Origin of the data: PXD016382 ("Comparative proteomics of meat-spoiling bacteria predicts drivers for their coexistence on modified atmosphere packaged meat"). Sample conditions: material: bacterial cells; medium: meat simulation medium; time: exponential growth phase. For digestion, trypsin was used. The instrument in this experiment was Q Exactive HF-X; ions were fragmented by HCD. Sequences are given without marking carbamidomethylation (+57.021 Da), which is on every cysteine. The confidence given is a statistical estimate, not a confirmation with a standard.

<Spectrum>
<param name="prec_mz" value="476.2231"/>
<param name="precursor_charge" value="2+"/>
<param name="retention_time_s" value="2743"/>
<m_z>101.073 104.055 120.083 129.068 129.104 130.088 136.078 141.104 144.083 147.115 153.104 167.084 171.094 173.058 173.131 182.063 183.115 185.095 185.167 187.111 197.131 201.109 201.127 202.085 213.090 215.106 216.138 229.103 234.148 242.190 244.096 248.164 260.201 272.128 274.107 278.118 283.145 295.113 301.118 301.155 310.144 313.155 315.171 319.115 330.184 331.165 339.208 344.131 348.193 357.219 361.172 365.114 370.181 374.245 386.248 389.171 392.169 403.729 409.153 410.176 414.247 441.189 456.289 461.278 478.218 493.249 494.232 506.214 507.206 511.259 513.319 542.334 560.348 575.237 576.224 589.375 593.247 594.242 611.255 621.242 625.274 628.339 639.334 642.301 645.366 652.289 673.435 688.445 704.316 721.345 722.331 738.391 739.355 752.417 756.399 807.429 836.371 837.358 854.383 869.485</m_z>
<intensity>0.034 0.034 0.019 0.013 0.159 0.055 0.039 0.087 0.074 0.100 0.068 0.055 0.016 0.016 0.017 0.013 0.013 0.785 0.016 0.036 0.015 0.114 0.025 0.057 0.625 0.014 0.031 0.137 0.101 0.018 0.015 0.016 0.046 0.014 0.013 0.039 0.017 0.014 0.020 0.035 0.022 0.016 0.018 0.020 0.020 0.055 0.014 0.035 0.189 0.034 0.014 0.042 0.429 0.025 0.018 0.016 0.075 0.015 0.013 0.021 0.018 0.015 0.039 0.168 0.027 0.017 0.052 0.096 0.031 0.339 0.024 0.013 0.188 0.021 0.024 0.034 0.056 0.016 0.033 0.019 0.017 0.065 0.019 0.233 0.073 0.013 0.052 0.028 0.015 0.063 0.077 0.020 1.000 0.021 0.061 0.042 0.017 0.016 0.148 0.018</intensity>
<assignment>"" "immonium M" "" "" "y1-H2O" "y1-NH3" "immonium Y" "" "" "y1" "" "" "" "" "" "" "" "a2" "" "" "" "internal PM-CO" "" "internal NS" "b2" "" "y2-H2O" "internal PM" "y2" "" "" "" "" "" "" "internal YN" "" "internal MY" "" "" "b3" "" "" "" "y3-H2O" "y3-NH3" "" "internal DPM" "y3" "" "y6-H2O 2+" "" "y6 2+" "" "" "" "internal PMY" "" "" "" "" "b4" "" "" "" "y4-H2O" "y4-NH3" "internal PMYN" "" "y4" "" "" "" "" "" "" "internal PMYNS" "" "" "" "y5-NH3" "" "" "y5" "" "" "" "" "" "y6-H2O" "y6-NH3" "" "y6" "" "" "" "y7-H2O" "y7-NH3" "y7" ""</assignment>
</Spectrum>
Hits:
* PDPMYNSK (0.99)
Calculated monoisotopic mass: 950.4168 Da
Precursor error: +15.6 ppm
Cleavages seen: 7 of 7
Residues the ladder does not order: none